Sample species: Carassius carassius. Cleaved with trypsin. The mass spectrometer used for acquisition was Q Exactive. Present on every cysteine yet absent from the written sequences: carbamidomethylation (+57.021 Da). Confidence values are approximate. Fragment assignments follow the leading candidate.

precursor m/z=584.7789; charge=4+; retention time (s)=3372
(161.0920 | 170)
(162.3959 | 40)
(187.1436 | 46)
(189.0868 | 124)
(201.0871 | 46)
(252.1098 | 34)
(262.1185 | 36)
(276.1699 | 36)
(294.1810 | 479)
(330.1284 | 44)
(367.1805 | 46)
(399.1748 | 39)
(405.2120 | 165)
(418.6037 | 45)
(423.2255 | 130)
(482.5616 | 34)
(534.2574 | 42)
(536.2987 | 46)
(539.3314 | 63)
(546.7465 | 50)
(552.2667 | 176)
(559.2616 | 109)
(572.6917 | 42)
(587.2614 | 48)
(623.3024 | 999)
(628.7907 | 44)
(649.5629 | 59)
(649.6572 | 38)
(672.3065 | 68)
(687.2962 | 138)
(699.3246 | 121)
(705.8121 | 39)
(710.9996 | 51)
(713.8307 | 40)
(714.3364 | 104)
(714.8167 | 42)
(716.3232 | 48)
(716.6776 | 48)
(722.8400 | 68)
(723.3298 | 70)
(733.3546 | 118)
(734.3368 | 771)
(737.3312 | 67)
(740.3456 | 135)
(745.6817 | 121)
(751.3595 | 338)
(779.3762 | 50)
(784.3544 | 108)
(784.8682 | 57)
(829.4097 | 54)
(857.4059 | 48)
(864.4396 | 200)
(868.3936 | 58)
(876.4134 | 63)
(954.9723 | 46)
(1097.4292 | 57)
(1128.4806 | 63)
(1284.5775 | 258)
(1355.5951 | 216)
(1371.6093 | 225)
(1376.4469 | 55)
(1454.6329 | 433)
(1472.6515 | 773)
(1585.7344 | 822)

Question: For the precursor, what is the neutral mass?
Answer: 2335.086 Da, i.e. (m/z − 1.00728) × 4.

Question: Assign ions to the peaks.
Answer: 294.1810 = y2, 423.2255 = y3, 552.2667 = y4, 623.3024 = y5, 751.3595 = y6, 864.4396 = y7, 716.6776 = y18^3+, 745.6817 = y19^3+, 189.0868 = b2, 587.2614 = b5, 734.3368 = b6, 546.7465 = b9^2+, 687.2962 = b12^2+, 1472.6515 = b13, 1585.7344 = b14, 857.4059 = b15^2+, 276.1699 = y2-18, 405.2120 = y3-18, 534.2574 = y4-18, 733.3546 = y6-18, 367.1805 = y6-18^2+, 716.3232 = b6-18, 1355.5951 = b12-18, 1454.6329 = b13-18, 784.3544 = b14-18^2+, 784.8682 = b14-17^2+, 161.0920 = a2, 559.2616 = a5, 201.0871 = internal AE, 252.1098 = internal NH, 262.1185 = internal FN, 330.1284 = internal AEE, 399.1748 = internal FNH

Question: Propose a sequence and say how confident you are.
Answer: TSFNHFDKDHSGVLQAEEFK (firm)